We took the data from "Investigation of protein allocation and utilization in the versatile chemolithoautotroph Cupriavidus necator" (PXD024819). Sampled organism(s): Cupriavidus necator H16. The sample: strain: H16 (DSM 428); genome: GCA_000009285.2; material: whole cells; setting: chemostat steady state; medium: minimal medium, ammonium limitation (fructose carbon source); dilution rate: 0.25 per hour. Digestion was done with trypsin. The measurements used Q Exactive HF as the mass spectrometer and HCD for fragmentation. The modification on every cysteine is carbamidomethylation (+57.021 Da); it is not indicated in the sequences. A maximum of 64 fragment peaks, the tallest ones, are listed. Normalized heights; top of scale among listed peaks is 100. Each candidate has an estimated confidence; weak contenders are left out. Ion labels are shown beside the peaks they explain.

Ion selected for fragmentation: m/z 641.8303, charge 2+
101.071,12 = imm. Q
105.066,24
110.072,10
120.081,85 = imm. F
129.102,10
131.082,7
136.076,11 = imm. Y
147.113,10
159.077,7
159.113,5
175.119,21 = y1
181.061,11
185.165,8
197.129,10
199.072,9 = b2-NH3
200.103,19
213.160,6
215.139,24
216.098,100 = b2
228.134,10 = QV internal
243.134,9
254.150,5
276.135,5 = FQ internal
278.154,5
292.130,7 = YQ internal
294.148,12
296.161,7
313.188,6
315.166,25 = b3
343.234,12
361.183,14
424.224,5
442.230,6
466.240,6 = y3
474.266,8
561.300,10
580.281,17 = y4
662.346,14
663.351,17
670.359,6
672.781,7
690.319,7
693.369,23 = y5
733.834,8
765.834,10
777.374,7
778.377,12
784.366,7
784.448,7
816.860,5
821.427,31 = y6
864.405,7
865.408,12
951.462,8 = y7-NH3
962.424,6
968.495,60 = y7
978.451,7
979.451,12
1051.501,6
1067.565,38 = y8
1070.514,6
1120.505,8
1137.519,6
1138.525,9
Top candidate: SQVFQLNYQR
Assignment confidence: 0.99
Close rivals: nothing close
Calculated monoisotopic mass: 1281.6466 Da
Mass error: -0.4 ppm
Explained intensity: 52%
Bonds covered: 7 of 9
Organism: Cupriavidus necator
Order not fixed by the main ion series: S1-Q2, Y8-Q9